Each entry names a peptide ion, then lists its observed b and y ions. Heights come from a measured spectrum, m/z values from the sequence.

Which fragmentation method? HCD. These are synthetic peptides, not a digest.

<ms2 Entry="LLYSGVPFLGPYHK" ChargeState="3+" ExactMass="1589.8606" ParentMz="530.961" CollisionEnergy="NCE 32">
<Mz>147.113 227.175 272.648 284.172 301.158 357.700 390.239 431.235 447.235 477.271 479.761 529.295 534.292 544.288 557.806 601.309 601.322 633.361 682.854 714.393 730.413 739.396 861.462 877.482 958.515 1057.583 1114.604 1201.636</Mz>
<height>3 28 2 10 3 2 2 1 2 1 56 2 2 12 1 40 40 6 2 26 1 1 11 1 100 1 5 4</height>
<assignment>"y1" "b2" "y4^2" "y2" "y5^2" "y6^2" "b3" "y7^2" "y3" "b4" "y8^2" "y9^2" "b5" "y4" "y10^2" "y5" "y11^2" "b6" "y12^2" "y6" "b7" "y13^2" "y7" "b8" "y8" "y9" "y10" "y11"</assignment>
</ms2>

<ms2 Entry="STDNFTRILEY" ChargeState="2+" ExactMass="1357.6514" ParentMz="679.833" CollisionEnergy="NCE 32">
<Mz>182.081 189.087 304.114 311.124 411.691 418.157 424.208 468.233 565.225 589.296 693.393 794.441 822.374 935.458 941.509 1048.542 1055.552 1170.579 1177.585</Mz>
<height>80 44 12 13 25 13 5 6 12 4 27 100 64 70 58 83 42 66 37</height>
<assignment>"y1" "b2" "b3" "y2" "b7^2" "b4" "y3" "b8^2" "b5" "b10^2" "y5" "y6" "b7" "b8" "y7" "b9" "y8" "y9" "b10"</assignment>
</ms2>

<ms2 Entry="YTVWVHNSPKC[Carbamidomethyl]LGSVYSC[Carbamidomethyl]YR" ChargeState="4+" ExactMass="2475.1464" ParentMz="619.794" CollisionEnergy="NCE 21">
<Mz>175.119 265.118 293.126 338.182 374.658 424.192 498.213 514.922 543.933 550.266 564.261 576.956 585.245 609.947 631.310 642.970 660.321 704.996 738.019 743.369 748.308 771.702 771.880 815.396 864.930 946.462 987.468</Mz>
<height>3 21 12 7 65 11 24 5 14 5 3 5 100 5 4 4 6 11 41 5 97 21 8 73 76 7 6</height>
<assignment>"y1" "b2" "y4^2" "y2" "y5^2" "y6^2" "y3" "b13^3" "b14^3" "b4" "y14^3" "b15^3" "y4" "y15^3" "b16^3" "y16^3" "b17^3" "y17^3" "y18^3" "b12^2" "y5" "y19^3" "b13^2" "b14^2" "b15^2" "b16^2" "b8"</assignment>
</ms2>

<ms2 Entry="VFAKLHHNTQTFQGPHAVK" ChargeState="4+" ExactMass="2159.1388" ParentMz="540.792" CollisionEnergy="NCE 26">
<Mz>147.113 247.144 474.264 488.916 534.603 537.279 551.330 572.297 588.817 608.352 615.317 638.675 638.996 639.341 664.341 687.697 696.419 712.875 732.871 736.410 805.415</Mz>
<height>39 20 15 11 24 20 14 12 11 35 19 64 99 100 15 21 12 11 12 18 13</height>
<assignment>"y1" "b2" "b8^2" "y13^3" "y14^3" "b14^3" "y5" "y15^3" "b10^2" "y6" "b16^3" "y17^3" "b17^3" "b11^2" "y12^2" "y18^3" "b6" "b12^2" "y13^2" "y7" "b14^2"</assignment>
</ms2>

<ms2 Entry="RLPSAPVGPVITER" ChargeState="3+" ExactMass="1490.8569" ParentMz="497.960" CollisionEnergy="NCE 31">
<Mz>175.119 259.650 263.161 270.192 304.162 309.184 311.687 357.711 361.221 386.222 389.732 405.209 438.259 454.277 484.282 487.793 518.293 525.314 617.362 622.367 714.414 721.436 771.436 778.457 870.504 967.557 974.578</Mz>
<height>6 1 1 2 2 1 15 18 1 3 3 17 1 5 4 1 45 100 22 1 34 19 56 27 10 2 2</height>
<assignment>"y1" "y4^2" "b5^2" "b2" "y2" "y5^2" "b6^2" "y6^2" "b7^2" "y7^2" "b8^2" "y3" "b9^2" "b4" "y9^2" "b10^2" "y4" "b5" "y5" "b6" "y6" "b7" "y7" "b8" "y8" "y9" "b10"</assignment>
</ms2>

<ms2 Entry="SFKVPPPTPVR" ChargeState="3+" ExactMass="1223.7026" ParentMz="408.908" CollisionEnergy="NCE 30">
<Mz>175.119 186.124 235.108 274.187 280.166 328.692 333.700 363.203 371.240 382.227 462.271 472.288 559.324 569.341 569.343 656.377 666.393 763.446</Mz>
<height>48 12 10 9 30 33 6 12 87 8 100 29 85 86 86 3 10 2</height>
<assignment>"y1" "y3^2" "b2" "y2" "b5^2" "b6^2" "y6^2" "b3" "y3" "y7^2" "b4" "y4" "b5" "y5" "y10^2" "b6" "y6" "y7"</assignment>
</ms2>

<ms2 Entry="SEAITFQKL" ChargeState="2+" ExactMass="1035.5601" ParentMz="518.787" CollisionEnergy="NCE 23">
<Mz>132.102 217.082 260.197 268.166 288.119 318.689 375.231 388.255 401.203 410.750 453.240 475.271 502.251 535.324 636.372 649.319 749.456 777.378 820.493 905.473 949.535</Mz>
<height>5 94 19 1 83 1 2 7 22 4 5 2 10 22 94 4 39 7 100 4 1</height>
<assignment>"y1" "b2" "y2" "y4^2" "b3" "y5^2" "y6^2" "y3" "b4" "y7^2" "b8^2" "y8^2" "b5" "y4" "y5" "b6" "y6" "b7" "y7" "b8" "y8"</assignment>
</ms2>

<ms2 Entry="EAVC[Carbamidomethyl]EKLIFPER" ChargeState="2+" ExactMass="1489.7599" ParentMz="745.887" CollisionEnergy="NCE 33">
<Mz>175.119 201.087 300.155 304.162 401.214 451.777 460.186 548.283 589.229 596.313 645.847 661.367 681.366 717.324 774.451 830.408 902.546 943.492 1031.588 1090.560 1191.619 1290.688 1316.656</Mz>
<height>44 49 18 1 69 4 9 100 7 47 27 82 11 6 93 26 57 14 41 5 52 8 1</height>
<assignment>"y1" "b2" "b3" "y2" "y3" "y7^2" "b4" "y4" "b5" "y9^2" "y10^2" "y5" "y11^2" "b6" "y6" "b7" "y7" "b8" "y8" "b9" "y9" "y10" "b11"</assignment>
</ms2>